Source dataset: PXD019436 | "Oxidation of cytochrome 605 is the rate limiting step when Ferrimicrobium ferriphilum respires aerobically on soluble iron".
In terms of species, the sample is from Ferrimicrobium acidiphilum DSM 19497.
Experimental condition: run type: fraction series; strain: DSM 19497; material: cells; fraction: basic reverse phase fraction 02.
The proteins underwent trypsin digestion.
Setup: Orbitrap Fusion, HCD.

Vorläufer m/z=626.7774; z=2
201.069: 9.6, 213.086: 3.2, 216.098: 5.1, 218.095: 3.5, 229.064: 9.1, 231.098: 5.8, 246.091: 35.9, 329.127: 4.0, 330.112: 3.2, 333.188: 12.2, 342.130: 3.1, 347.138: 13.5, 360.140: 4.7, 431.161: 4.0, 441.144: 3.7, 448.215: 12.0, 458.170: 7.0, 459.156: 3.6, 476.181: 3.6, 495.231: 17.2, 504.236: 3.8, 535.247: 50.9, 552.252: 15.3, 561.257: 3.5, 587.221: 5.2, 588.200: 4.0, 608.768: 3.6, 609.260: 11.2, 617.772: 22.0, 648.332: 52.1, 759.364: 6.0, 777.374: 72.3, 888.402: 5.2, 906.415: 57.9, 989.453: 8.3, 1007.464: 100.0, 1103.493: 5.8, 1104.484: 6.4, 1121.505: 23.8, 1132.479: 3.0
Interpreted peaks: 333.188 (y3); 448.215 (y4); 535.247 (y5); 648.332 (y6); 777.374 (y7); 906.415 (y8); 1007.464 (y9); 504.236 (y9²⁺); 1121.505 (y10); 561.257 (y10²⁺); 246.091 (b2); 347.138 (b3); 476.181 (b4); 759.364 (y7-H2O); 888.402 (y8-H2O); 989.453 (y9-H2O); 495.231 (y9-H2O²⁺); 1103.493 (y10-H2O); 1104.484 (y10-NH3); 552.252 (y10-H2O²⁺); 229.064 (b2-NH3); 329.127 (b3-H2O); 330.112 (b3-NH3); 458.170 (b4-H2O); 459.156 (b4-NH3); 588.200 (b5-NH3); 218.095 (a2); 617.772 (p-H2O²⁺); 213.086 (internal TE-H2O); 216.098 (internal NT); 231.098 (internal TE); 342.130 (internal TEE-H2O); 360.140 (internal TEE)
Candidates:
#1 MNTEELSDSAR | 99%
Molecular formula: C48H81N15O22S | Explained intensity: 94% | Bond coverage: 8 of 10 | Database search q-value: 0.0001 | Protein: L-lysine--8-amino-7-oxononanoate transaminase (bioK1, A0A0D8FYE0) | Organism: Ferrimicrobium acidiphilum | Order taken from the database: S9-R11